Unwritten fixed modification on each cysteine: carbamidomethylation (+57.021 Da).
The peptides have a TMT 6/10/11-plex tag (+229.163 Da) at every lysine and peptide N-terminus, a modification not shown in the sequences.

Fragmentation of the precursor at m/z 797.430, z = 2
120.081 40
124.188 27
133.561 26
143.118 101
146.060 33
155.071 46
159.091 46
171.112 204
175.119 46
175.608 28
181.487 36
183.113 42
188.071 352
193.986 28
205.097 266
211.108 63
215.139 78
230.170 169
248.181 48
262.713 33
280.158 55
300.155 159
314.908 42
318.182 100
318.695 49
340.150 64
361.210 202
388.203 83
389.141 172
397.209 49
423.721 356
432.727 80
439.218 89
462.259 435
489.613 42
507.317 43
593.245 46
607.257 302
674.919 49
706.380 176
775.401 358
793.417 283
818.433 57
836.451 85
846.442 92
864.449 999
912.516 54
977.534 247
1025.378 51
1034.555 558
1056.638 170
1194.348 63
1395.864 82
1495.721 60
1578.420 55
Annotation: 864.449 is b6; 1034.555 is b8; 462.259 is b2; 775.401 is b5-H2O; 793.417 is b5; 205.097 is y1; 977.534 is b7; 171.112 is int. IG; 361.210 is b1; 706.380 is b4; 230.170 is tag ion; 300.155 is int. GLE; 143.118 is int. IG-CO; 318.182 is y2; 846.442 is b6-H2O; 836.451 is a6; 159.091 is immonium W; 120.081 is immonium F
Top hit: MTPFSAIGLELW, probability 99%
Chemical formula: C73[13C]4H117N14[15N]O19S
Explained intensity: 60%
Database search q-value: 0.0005
Species: Homo sapiens
Measured neutral mass: 1592.845 Da
Peptide ends: one end was not made by the enzyme
Order not shown by the fragments: P3-F4, L9-E10

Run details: Sample source (organism): Homo sapiens. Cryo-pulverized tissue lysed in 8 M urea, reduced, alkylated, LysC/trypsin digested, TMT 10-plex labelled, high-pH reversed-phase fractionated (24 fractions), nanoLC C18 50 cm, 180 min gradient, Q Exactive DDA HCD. Conditions of this sample: material: lung tissue; clinical group: never-smoker lung adenocarcinoma without EGFR or ALK alteration; extract: tryptic peptides, high-pH reversed-phase fraction, global proteome; fraction: 22. For digestion, trypsin was used. Setup: Q Exactive, HCD.